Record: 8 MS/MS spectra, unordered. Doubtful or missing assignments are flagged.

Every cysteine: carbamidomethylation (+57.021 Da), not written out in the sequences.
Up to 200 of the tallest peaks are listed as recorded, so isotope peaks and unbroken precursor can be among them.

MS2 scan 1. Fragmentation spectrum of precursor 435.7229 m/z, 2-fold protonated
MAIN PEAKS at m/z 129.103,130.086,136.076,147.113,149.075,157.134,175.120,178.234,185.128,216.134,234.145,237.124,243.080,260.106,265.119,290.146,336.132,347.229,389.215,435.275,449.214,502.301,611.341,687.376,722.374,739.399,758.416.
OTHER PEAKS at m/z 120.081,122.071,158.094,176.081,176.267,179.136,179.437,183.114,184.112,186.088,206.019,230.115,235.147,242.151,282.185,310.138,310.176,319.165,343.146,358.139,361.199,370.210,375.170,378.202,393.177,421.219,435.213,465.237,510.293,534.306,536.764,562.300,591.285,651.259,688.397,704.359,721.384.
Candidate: MQTYISK (prob. 98%)
Molecular formula: C38H63N9O12S; Cleavages seen: 6 of 6; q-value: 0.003
Fragment ions:
129.103: y(1)-H2O
130.086: y(1)-NH3
136.076: imm. Y
147.113: y(1)
216.134: y(2)-H2O
230.115: int. QT
234.145: y(2)
235.147: y(2) M+1
237.124: int. TY-CO
243.080: b(2)-NH3
260.106: b(2)
265.119: int. TY
343.146: b(3)-H2O
347.229: y(3)
361.199: y(6)-H2O++
378.202: int. TYI
393.177: int. QTY
465.237: int. TYIS
510.293: y(4)
611.341: y(5)
721.384: y(6)-H2O
722.374: y(6)-NH3
739.399: y(6)

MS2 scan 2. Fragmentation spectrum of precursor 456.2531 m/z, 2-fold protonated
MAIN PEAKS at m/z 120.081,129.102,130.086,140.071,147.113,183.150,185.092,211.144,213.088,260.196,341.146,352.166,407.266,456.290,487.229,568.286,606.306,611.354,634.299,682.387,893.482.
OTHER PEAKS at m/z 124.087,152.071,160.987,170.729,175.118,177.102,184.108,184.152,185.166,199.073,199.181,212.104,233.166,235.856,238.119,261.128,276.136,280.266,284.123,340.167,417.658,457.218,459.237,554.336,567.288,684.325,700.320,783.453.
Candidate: QTAGFFIK (prob. 99%)
Molecular formula: C44H66N10O11; Cleavages seen: 7 of 7; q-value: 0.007
Fragment ions:
120.081: imm. F
129.102: y(1)-H2O
130.086: y(1)-NH3
147.113: y(1)
212.104: b(2)-H2O
213.088: b(2)-NH3
260.196: y(2)
276.136: int. AGF
284.123: b(3)-NH3
340.167: b(4)-H2O
341.146: b(4)-NH3
352.166: int. GFF
407.266: y(3)
487.229: b(5)-H2O
554.336: y(4)
611.354: y(5)
634.299: b(6)-H2O
682.387: y(6)
783.453: y(7)

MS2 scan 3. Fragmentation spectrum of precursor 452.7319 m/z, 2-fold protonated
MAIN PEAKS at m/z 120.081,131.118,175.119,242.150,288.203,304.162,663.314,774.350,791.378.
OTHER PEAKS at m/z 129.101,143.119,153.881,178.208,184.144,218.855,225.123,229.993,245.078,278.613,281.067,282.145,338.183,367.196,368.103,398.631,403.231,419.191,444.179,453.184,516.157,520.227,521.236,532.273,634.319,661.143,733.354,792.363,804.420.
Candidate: IQMLDER (prob. 98%)
Molecular formula: C37H65N11O13S; Cleavages seen: 6 of 6; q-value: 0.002; Protein match: Connectin-like (LOC113496187, A0A7E5VS15); Residues: 266-272
Fragment ions:
175.119: y(1)
225.123: b(2)-NH3
242.150: b(2)
245.078: int. DE
304.162: y(2)
419.191: y(3)
532.273: y(4)
663.314: y(5)
774.350: y(6)-NH3
791.378: y(6)

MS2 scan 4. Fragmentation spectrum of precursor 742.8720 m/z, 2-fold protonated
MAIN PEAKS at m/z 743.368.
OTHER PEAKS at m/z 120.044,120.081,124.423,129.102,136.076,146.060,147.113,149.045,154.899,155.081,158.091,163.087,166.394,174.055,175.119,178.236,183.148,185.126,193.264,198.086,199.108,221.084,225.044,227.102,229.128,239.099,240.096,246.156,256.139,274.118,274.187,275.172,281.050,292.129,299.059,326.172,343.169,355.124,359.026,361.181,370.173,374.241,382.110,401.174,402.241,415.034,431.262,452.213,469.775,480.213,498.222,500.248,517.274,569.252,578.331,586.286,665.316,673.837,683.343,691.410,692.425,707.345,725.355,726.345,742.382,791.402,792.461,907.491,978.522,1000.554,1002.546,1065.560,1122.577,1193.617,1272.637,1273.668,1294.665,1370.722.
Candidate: none found

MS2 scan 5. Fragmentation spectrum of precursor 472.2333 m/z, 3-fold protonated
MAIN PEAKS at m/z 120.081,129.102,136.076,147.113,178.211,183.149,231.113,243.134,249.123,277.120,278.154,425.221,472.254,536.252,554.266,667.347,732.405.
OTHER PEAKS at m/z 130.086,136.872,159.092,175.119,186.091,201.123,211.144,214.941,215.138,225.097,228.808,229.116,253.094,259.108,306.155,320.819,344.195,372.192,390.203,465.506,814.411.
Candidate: no peptide assigned

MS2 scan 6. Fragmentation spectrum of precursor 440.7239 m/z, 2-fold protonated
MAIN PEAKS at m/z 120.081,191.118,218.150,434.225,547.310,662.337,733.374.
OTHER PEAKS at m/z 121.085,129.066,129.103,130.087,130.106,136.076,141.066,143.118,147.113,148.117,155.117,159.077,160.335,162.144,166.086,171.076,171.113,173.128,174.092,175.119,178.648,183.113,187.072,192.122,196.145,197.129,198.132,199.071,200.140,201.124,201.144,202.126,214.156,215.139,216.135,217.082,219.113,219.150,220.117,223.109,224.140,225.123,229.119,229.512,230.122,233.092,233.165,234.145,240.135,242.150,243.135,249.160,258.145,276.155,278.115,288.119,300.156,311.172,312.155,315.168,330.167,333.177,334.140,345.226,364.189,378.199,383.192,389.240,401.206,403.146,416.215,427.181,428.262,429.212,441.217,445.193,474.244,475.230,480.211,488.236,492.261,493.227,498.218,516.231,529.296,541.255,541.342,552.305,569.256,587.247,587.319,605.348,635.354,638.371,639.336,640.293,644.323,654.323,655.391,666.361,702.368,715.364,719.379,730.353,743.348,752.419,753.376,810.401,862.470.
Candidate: FADLTDAK (prob. 99%)
Molecular formula: C39H61N9O14; Cleavages seen: 7 of 7; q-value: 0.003; Protein match: Tripeptidyl-peptidase 2 (LOC113501996, A0A7E5WG84); Residues: 1258-1265
Fragment ions:
120.081: imm. F
121.085: imm. F M+1
129.103: y(1)-H2O
130.087: y(1)-NH3
130.106: y(1)-H2O M+1
147.113: y(1)
148.117: y(1) M+1
159.077: int. AD-CO
187.072: int. AD
191.118: a(2)
192.122: a(2) M+1
197.129: int. LT-H2O
198.132: int. LT-H2O M+1
199.071: int. TD-H2O
200.140: y(2)-H2O
201.124: y(2)-NH3
201.144: y(2)-H2O M+1
202.126: y(2)-NH3 M+1
215.139: int. LT
217.082: int. TD
218.150: y(2)
219.113: b(2)
220.117: b(2) M+1
229.119: int. DL
230.122: int. DL M+1
288.119: int. TDA
300.156: int. ADL
312.155: int. DLT-H2O
315.168: y(3)-H2O
330.167: int. DLT
333.177: y(3)
334.140: b(3)
401.206: int. ADLT
416.215: y(4)-H2O
429.212: b(4)-H2O
434.225: y(4)
445.193: int. DLTD
529.296: y(5)-H2O
547.310: y(5)
644.323: y(6)-H2O
662.337: y(6)
715.364: y(7)-H2O
733.374: y(7)

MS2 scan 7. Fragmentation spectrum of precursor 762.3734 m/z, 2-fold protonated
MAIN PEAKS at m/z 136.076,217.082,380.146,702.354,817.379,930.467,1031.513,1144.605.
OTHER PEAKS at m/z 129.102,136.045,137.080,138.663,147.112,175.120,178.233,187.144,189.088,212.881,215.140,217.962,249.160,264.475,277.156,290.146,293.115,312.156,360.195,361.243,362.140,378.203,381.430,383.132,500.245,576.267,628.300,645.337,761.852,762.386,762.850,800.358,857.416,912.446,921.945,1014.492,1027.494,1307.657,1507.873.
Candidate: none found

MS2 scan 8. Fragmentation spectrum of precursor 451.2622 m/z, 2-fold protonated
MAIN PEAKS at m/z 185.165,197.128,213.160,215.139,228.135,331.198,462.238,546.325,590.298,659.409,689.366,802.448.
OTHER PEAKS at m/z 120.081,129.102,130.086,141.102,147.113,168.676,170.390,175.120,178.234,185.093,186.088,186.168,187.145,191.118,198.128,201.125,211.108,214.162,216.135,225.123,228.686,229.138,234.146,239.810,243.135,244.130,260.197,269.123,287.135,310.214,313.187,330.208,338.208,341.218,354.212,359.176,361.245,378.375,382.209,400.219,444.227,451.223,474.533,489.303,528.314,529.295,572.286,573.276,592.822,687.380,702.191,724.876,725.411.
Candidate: VIVQMPSK (prob. 99%)
Molecular formula: C40H72N10O11S; Cleavages seen: 7 of 7; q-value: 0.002; Protein match: 39S ribosomal protein L2, mitochondrial (LOC113503611, A0A7E5WM90); Residues: 207-214
Fragment ions:
129.102: y(1)-H2O
130.086: y(1)-NH3
147.113: y(1)
185.093: int. PS
185.165: a(2)
186.168: a(2) M+1
213.160: b(2)
214.162: b(2) M+1
216.135: y(2)-H2O
228.135: int. VQ
229.138: int. VQ M+1
234.146: y(2)
287.135: y(5)-NH3++
313.187: y(3)-H2O
331.198: y(3)
341.218: int. IVQ
359.176: int. VQM
444.227: y(4)-H2O
462.238: y(4)
572.286: y(5)-H2O
573.276: y(5)-NH3
590.298: y(5)
689.366: y(6)
802.448: y(7)

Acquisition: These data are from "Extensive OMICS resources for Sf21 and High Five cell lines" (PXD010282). The study covers Spodoptera frugiperda and Trichoplusia ni. Peptides were generated by digestion with trypsin. Fragments with a clear isotope pattern were recalculated as singly charged ions.